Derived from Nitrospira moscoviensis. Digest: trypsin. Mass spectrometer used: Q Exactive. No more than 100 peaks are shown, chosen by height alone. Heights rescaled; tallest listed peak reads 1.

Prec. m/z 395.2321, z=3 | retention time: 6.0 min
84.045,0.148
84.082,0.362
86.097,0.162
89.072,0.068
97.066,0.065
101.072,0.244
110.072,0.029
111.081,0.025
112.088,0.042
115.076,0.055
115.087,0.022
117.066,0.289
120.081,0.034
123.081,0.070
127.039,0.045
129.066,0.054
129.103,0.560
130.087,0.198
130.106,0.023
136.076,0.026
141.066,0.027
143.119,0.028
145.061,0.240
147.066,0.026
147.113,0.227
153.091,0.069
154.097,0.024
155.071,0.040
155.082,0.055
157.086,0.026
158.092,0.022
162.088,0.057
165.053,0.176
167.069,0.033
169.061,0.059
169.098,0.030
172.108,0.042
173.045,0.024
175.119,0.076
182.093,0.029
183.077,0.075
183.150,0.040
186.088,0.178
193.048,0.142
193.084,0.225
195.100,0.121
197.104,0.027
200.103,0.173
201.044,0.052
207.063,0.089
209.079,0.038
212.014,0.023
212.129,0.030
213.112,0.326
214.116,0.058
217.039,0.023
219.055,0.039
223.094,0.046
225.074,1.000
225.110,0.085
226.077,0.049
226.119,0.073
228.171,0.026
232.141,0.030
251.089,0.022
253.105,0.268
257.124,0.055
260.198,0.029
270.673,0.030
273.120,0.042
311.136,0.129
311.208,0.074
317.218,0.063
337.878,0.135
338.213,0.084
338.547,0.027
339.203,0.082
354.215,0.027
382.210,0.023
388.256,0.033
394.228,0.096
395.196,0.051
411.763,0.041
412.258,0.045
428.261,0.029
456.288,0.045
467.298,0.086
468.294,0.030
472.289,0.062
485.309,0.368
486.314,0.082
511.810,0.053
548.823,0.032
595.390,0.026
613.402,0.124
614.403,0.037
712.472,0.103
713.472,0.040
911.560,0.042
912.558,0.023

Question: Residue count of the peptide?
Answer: Number of residues: 12.

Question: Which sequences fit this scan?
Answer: SGQAQVKPAGLK
Estimated confidence: 0.99

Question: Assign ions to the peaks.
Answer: 84.045 -> Imm-Q-NH3, 84.082 -> Imm-K-NH3, 86.097 -> Imm-L/I, 101.072 -> Imm-Q, 117.066 -> a2, 129.103 -> y1-H2O, 130.087 -> y1-NH3, 130.106 -> y1-H2O iso1, 145.061 -> b2, 147.113 -> y1, 226.119 -> int. PAG, 257.124 -> int. GQA, 260.198 -> y2, 273.120 -> b3, 317.218 -> y3, 339.203 -> int. PAGL, 354.215 -> int. KPAG, 388.256 -> y4, 412.258 -> y8-NH3^2+, 456.288 -> y9^2+, 485.309 -> y5, 486.314 -> y5 iso1, 511.810 -> y10-NH3^2+, 548.823 -> y11^2+, 613.402 -> y6, 614.403 -> y6 iso1, 712.472 -> y7, 713.472 -> y7 iso1, 911.560 -> y9, 912.558 -> y9 iso1

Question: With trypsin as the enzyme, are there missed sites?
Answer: No missed sites.

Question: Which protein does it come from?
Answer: OmpA-like domain-containing protein (NITMOv2_2507, A0A0K2GD97), residues 394 to 405.

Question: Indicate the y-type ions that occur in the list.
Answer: y1, y2, y3, y4, y5, y6, y7, y9 and y11.